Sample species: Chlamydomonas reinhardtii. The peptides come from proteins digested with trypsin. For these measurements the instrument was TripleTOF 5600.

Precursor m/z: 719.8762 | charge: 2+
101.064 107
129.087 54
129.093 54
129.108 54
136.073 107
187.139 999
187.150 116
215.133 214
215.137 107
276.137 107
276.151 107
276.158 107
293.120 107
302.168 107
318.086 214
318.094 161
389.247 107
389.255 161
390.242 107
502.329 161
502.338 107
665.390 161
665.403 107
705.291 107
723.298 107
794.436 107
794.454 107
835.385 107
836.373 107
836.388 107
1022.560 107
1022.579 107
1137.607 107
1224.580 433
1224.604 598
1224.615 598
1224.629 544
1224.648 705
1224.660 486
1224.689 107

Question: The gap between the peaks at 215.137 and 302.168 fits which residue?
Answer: The spacing comes out at 87.031. That corresponds to serine (S), residue mass 87.032.

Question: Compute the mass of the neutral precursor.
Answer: 1437.738 Da [(m/z − 1.00728) × 2].

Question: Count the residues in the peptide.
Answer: It contains 12 residues.

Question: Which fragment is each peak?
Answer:
276.158 → y2+ +EK
389.247 → y3+ +I
502.329 → y4+ +L
665.390 → y5+ +Y
794.436 → y6+ +E
1022.560 → y8+ +DL
1224.604 → y10+ +SD
215.137 → b2+ +TI
302.168 → b3+ +S
318.094 → internal SDD
390.242 → internal YLI
136.073 → imm. Y

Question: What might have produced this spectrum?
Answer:
- TISDDLEYLIEK 0.99